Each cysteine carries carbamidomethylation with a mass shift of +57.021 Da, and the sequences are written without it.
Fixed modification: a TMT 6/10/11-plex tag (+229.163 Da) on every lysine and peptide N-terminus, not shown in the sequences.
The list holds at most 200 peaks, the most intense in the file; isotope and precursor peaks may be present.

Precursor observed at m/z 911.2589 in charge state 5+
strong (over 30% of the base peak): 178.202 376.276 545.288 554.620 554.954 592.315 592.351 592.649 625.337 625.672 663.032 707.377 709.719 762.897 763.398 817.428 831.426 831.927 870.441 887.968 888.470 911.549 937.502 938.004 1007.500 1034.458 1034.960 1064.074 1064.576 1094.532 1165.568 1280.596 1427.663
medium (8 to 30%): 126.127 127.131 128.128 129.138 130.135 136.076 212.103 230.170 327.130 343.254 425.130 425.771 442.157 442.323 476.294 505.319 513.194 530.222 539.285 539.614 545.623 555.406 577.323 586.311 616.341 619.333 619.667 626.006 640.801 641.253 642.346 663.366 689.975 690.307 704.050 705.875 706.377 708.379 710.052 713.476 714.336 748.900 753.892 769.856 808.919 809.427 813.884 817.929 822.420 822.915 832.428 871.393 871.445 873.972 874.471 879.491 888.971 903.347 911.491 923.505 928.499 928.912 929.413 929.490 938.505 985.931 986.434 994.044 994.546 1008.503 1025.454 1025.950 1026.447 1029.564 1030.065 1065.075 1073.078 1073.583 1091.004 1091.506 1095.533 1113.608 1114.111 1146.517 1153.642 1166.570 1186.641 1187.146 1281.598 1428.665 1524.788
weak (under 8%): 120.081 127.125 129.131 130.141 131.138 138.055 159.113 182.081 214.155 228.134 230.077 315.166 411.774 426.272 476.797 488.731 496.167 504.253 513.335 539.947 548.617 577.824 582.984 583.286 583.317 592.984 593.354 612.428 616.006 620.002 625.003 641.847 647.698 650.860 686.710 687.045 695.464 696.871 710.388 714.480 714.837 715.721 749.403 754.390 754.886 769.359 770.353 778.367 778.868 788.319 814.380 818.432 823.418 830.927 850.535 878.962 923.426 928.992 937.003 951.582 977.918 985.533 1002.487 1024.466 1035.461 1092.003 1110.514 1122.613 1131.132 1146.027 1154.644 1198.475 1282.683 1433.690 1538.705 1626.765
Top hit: LVLGTHTSDEQNHLVIASVQLPNDDAQFDASHYDSEK (0.99)
PTMs: only the fixed ones | Calculated mass: 4551.2560 Da | Error: +0.5 ppm | Intensity explained: 79% | Protein's organism: Mus musculus
What each peak is: 376.276 y1+ | 505.319 y2+ | 592.351 y3+ | 707.377 y4+ | 870.441 y5+ | 1007.500 y6+ | 504.253 y6++ | 1094.532 y7+ | 1165.568 y8+ | 583.286 y8++ | 1280.596 y9+ | 640.801 y9++ | 1427.663 y10+ | 714.336 y10++ | 778.367 y11++ | 1626.765 y12+ | 813.884 y12++ | 871.393 y13++ | 928.912 y14++ | 985.931 y15++ | 1034.458 y16++ | 689.975 y16+++ | 1091.004 y17++ | 343.254 b1+ | 442.323 b2+ | 555.406 b3+ | 612.428 b4+ | 713.476 b5+ | 850.535 b6+ | 425.771 b6++ | 951.582 b7+ | 476.294 b7++ | 1153.642 b9+ | 577.323 b9++ | 1282.683 b10+ | 641.847 b10++ | 705.875 b11++ | 1524.788 b12+ | 762.897 b12++ | 831.426 b13++ | 554.620 b13+++ | 887.968 b14++ | 592.315 b14+++ | 937.502 b15++ | 625.337 b15+++ | 994.044 b16++ | 663.032 b16+++ | 1029.564 b17++ | 686.710 b17+++ | 1073.078 b18++ | 715.721 b18+++ | 1122.613 b19++ | 1186.641 b20++ | 1538.705 y11-NH3+ | 769.359 y11-H2O++ | 769.856 y11-NH3++ | 1025.454 y16-H2O++ | 1146.027 y18-H2O++ | 1146.517 y18-NH3++ | 695.464 b5-H2O+ | 696.871 b11-H2O++ | 753.892 b12-H2O++ | 822.420 b13-H2O++ | 878.962 b14-H2O++ | 928.499 b15-H2O++ | 985.533 b16-NH3++ | 1064.074 b18-H2O++ | 1113.608 b19-H2O++ | 212.103 int. PN | 228.134 int. VQ | 230.077 int. ND | 315.166 int. SVQ | 327.130 int. PND | 442.157 int. PNDD | 513.194 int. PNDDA | 641.253 int. PNDDAQ | 120.081 F immonium | 136.076 Y immonium | 230.170 whole tag | 126.127 reporter | 127.125 reporter | 127.131 reporter | 128.128 reporter | 129.131 reporter | 129.138 reporter | 130.135 reporter | 130.141 reporter | 131.138 reporter | 426.272 b6++ isotope | 476.797 b7++ isotope | 554.954 b13+++ isotope | 577.824 b9++ isotope | 592.649 b14+++ isotope | 592.984 b14+++ 2nd isotope | 593.354 y3+ isotope | 625.672 b15+++ isotope | 626.006 b15+++ 2nd isotope | 642.346 b10++ isotope | 663.366 b16+++ isotope | 687.045 b17+++ isotope | 690.307 y16+++ isotope | 706.377 b11++ isotope | 708.379 y4+ isotope | 714.480 b5+ isotope | 714.837 y10++ isotope | 754.390 b12-H2O++ isotope | 754.886 b12-H2O++ 2nd isotope | 763.398 b12++ isotope | 770.353 y11-NH3++ isotope | 778.868 y11++ isotope | 814.380 y12++ isotope | 822.915 b13-H2O++ isotope | 823.418 b13-H2O++ 2nd isotope | 831.927 b13++ isotope | 832.428 b13++ 2nd isotope | 871.445 y5+ isotope | 888.470 b14++ isotope | 888.971 b14++ 2nd isotope | 929.413 y14++ isotope | 938.004 b15++ isotope | 938.505 b15++ 2nd isotope | 986.434 y15++ isotope | 994.546 b16++ isotope | 1008.503 y6+ isotope | 1025.950 y16-H2O++ isotope | 1026.447 y16-H2O++ 2nd isotope | 1030.065 b17++ isotope | 1034.960 y16++ isotope | 1035.461 y16++ 2nd isotope | 1064.576 b18-H2O++ isotope | 1065.075 b18-H2O++ 2nd isotope | 1073.583 b18++ isotope | 1091.506 y17++ isotope | 1092.003 y17++ 2nd isotope | 1095.533 y7+ isotope | 1114.111 b19-H2O++ isotope | 1154.644 b9+ isotope | 1166.570 y8+ isotope | 1187.146 b20++ isotope | 1281.598 y9+ isotope | 1428.665 y10+ isotope

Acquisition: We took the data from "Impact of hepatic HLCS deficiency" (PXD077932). Species sampled: Mus musculus. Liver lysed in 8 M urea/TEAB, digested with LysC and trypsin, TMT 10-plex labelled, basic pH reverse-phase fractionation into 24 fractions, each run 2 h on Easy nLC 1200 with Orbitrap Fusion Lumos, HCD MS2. Conditions of this sample: run type: fraction series; material: liver; genotype: Hlcs floxed; time: 24 h fasted; tmt mix: eGFP-injected control and iCre-injected Hlcs liver knockout; fraction: 3. For digestion, trypsin was used. The mass spectrometer used was Orbitrap Fusion Lumos, with HCD as the fragmentation method.